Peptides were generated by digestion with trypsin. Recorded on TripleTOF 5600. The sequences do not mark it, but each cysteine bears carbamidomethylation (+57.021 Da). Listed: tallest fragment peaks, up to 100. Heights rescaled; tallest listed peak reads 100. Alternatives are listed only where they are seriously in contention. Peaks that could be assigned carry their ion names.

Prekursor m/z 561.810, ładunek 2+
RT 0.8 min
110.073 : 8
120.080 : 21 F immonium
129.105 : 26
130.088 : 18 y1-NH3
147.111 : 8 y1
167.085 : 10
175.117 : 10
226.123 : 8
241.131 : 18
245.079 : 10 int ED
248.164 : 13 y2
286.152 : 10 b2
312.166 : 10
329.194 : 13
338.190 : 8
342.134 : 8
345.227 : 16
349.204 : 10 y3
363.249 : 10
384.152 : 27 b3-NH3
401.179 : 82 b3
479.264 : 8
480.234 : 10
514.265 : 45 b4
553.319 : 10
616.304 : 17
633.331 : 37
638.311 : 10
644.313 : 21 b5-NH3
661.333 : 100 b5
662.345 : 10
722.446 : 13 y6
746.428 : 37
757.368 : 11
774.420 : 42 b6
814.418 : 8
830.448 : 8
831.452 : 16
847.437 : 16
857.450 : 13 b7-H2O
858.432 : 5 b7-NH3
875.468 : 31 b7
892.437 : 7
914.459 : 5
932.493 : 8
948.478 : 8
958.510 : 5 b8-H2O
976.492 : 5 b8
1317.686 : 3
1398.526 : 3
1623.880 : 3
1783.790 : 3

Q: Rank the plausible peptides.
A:
- REDLFITTK (confidence 0.99)